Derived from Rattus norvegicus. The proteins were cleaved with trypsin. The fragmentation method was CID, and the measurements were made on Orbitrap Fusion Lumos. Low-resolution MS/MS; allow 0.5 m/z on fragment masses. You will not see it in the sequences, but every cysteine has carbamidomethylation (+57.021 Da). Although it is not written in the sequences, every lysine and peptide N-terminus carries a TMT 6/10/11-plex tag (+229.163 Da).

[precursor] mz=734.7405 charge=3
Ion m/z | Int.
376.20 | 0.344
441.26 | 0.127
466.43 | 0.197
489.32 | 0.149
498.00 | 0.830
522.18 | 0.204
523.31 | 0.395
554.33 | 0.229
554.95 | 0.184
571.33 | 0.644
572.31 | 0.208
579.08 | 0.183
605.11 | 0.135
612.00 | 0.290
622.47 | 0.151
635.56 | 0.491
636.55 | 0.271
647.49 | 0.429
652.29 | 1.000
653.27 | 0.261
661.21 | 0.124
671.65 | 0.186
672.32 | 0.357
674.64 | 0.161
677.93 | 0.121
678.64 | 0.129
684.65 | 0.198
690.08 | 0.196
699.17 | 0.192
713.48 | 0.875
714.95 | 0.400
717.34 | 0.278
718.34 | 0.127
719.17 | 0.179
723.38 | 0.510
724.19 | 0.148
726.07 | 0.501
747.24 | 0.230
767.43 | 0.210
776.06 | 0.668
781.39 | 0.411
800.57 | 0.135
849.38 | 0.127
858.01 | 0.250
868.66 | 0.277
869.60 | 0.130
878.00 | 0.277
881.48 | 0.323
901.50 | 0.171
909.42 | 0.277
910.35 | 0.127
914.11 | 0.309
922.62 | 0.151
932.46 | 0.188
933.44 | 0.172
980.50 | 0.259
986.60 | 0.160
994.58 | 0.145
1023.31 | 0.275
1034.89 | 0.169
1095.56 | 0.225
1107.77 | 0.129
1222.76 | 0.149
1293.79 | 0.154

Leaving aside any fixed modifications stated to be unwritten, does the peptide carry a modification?
Yes, it carries oxidation on M14.

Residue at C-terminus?
Lysine, i.e. K.

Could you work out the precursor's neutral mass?
2201.200 Da, which is the difference m/z − 1.00728 multiplied by 3.

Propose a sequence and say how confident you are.
EVIPVNILDAQEEM(ox)K
How sure: near certain

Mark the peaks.
376.20 -> y1, 498.00 -> b7++, 523.31 -> y2, 554.33 -> b8++, 571.33 -> b3, 572.31 -> b3 iso1, 605.11 -> y8++, 612.00 -> b9++, 647.49 -> b10++, 652.29 -> y3, 653.27 -> y3 iso1, 661.21 -> y9++, 767.43 -> b5, 776.06 -> b12++, 781.39 -> y4, 881.48 -> b6, 909.42 -> y5, 910.35 -> y5 iso1, 914.11 -> b14++, 922.62 -> y14++, 980.50 -> y6, 994.58 -> b7, 1095.56 -> y7, 1107.77 -> b8, 1222.76 -> b9, 1293.79 -> b10

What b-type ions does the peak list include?
b3, b5, b6, b7, b8, b9, b10, b12 and b14.

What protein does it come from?
Bifunctional glutamate/proline--tRNA ligase (Eprs1, A0A8I6GJ92), residues 521 to 535; number of other genes with the same peptide: 1.

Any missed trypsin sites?
Missed sites: 0.